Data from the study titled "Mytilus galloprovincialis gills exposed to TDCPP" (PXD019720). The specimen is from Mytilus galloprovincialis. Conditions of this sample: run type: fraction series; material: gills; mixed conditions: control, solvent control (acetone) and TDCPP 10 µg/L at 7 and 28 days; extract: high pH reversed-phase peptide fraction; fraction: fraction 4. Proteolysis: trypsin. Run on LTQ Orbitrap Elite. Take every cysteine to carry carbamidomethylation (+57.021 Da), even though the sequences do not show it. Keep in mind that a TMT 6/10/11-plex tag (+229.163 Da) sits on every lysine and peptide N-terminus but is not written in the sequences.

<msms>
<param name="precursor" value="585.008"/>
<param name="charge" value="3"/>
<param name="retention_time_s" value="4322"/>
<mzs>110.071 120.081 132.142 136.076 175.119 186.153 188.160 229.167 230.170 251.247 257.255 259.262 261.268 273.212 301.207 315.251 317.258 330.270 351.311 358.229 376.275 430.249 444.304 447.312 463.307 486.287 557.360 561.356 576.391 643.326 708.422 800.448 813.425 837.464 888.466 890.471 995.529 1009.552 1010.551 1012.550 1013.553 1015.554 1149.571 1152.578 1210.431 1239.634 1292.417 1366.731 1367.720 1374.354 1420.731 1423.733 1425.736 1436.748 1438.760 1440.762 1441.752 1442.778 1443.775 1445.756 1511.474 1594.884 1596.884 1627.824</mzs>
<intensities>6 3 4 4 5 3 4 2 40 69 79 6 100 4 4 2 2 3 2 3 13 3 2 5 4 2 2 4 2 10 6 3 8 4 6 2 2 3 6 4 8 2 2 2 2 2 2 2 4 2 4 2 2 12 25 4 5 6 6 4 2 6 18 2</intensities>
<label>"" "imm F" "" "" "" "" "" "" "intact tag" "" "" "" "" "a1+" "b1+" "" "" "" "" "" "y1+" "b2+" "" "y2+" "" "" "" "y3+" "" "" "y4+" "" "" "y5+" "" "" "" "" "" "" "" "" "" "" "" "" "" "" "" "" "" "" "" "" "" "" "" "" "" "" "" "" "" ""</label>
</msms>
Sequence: AEKEEFNAK
Reliability: 0.90
Other possibilities: nothing close
Cleavages seen: 7 of 8 | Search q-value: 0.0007 | From protein: Golgin subfamily A member 4 (MGAL_10B085350, A0A8B6FPG0) | Species: Mytilus galloprovincialis | Measured neutral mass: 1752.002 Da | Order not shown by the fragments: K3-E4